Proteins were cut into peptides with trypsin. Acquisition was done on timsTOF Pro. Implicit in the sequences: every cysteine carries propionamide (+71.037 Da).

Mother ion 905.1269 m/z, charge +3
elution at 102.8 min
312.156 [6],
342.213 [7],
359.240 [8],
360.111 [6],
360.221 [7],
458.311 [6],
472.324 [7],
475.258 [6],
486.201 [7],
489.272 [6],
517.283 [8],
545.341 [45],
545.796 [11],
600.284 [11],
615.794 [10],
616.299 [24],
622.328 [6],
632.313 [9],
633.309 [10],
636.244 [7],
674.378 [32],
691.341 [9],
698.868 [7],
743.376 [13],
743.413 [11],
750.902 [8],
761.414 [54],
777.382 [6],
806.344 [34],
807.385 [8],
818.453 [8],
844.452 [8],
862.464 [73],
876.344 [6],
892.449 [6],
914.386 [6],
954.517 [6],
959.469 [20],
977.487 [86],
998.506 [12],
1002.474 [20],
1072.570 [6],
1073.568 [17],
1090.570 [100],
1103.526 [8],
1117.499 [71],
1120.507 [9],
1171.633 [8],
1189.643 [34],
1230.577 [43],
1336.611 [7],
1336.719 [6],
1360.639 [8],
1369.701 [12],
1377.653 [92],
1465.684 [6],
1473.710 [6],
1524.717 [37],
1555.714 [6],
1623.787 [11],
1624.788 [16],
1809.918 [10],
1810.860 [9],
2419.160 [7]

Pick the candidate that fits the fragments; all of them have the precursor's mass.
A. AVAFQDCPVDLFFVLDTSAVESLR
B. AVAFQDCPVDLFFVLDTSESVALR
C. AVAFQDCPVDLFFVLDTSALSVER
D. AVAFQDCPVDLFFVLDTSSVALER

B

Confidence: 0.99
Assigned peaks: 359.24: y3; 458.31: y4; 545.34: y5; 674.38: y6; 761.41: y7; 862.46: y8; 977.49: y9; 1090.57: y10; 545.80: y10++; 1189.64: y11; 1336.72: y12; 954.52: y17++; 517.28: b5; 632.31: b6; 806.34: b7; 1002.47: b9; 1117.50: b10; 1230.58: b11; 1377.65: b12; 1524.72: b13; 1623.79: b14; 342.21: y3-NH3; 743.41: y7-H2O; 844.45: y8-H2O; 959.47: y9-H2O; 1072.57: y10-H2O; 1073.57: y10-NH3; 1171.63: y11-H2O; 1360.64: b12-NH3; 312.16: internal-PVD; 475.26: internal-VDLF; 486.20: internal-DCPV; 1624.79: b14 isotope